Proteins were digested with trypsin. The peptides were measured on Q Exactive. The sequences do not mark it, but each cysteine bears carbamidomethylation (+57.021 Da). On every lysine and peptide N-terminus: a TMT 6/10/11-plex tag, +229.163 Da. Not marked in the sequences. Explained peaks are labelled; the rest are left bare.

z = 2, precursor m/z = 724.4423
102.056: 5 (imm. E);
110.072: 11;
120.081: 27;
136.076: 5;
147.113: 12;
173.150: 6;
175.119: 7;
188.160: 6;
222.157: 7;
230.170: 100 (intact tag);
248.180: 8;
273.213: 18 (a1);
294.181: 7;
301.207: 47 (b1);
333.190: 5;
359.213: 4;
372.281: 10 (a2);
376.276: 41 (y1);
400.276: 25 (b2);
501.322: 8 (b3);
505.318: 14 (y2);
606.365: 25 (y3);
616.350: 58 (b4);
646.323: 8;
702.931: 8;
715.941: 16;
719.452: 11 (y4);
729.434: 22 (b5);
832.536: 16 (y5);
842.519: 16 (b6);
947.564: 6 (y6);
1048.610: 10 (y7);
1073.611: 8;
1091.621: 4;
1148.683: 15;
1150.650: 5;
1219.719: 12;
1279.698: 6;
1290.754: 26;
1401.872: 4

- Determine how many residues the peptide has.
  9 residues.

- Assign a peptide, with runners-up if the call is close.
  - AVTDLLTEK | near certain, 99%